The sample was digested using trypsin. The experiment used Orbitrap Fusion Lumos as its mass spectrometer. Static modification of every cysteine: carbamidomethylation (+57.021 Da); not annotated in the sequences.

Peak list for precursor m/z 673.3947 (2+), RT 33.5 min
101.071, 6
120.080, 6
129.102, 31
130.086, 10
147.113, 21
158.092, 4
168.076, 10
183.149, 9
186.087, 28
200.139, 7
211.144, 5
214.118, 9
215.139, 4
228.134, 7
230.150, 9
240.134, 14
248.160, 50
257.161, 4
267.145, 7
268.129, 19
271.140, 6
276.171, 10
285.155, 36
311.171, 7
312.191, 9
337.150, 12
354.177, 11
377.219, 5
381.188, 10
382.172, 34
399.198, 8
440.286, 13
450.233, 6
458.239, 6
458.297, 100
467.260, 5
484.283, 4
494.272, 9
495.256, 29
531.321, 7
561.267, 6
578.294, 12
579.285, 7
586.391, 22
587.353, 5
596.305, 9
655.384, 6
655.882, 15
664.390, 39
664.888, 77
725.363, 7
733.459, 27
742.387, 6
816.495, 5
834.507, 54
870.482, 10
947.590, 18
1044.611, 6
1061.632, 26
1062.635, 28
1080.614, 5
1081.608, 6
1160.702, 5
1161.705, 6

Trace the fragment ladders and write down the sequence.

Taking the precursor at m/z 673.3947 with its charge of 2+, we get a neutral mass of 1344.775 Da.

y ladder (C-terminus first), start = water + proton (19.018):
y1 147.113: +128.095 = K
y2 248.160: +101.047 = T
y4 458.297: +210.137 = tentatively L/I + P, order unknown
y5 586.391: +128.094 = K
y6 733.459: +147.068 = F
y7 834.507: +101.048 = T
y8 947.590: +113.083 = L/I
y9 1061.632: +114.042 = N
y10 1160.702: +99.070 = V
From the last y ion to the intact peptide (MH+): 185.08 = tentatively A + N, or G + Q, order unknown

b ladder from the N-terminus, baseline proton = 1.007:
b2 186.087: +185.080 = tentatively A + N, or G + Q, order unknown
b3 285.155: +99.068 = V
b4 399.198: +114.043 = N

That gives <185.080>VNLTFK<210.137>TK; these steps do not settle the rest. Mass does not tell L from I, so L stands for either.

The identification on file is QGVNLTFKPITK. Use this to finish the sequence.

185.080 Da is QG, whose residues add up to 185.080.
210.137 Da is PI, whose residues add up to 210.137.
Whole peptide: calculated 1344.777 Da, measured 1344.775.

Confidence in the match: 99%
Marked peaks: 101.071 is a1; 120.080 is immonium F; 129.102 is y1-H2O; 130.086 is y1-NH3; 147.113 is y1; 158.092 is a2; 168.076 is b2-H2O; 183.149 is internal PI-CO; 186.087 is b2; 200.139 is internal NL-CO; 211.144 is internal PI; 214.118 is internal VN; 215.139 is internal LT; 228.134 is internal NL; 230.150 is y2-H2O; 248.160 is y2; 257.161 is a3; 267.145 is b3-H2O; 268.129 is b3-NH3; 271.140 is internal GVN; 276.171 is internal FK; 285.155 is b3; 312.191 is internal PIT; 377.219 is internal TFK; 381.188 is b4-H2O; 382.172 is b4-NH3; 399.198 is b4; 440.286 is y4-H2O; 458.297 is y4; 494.272 is b5-H2O; 495.256 is b5-NH3; 531.321 is y9++; 586.391 is y5; 596.305 is b6-NH3; 664.390 is p-H2O++; 733.459 is y6; 742.387 is b7-H2O; 816.495 is y7-H2O; 834.507 is y7; 870.482 is b8-H2O; 947.590 is y8; 1044.611 is y9-NH3; 1061.632 is y9; 1062.635 is y9 M+1; 1080.614 is b10-H2O; 1081.608 is b10-NH3; 1160.702 is y10; 1161.705 is y10 M+1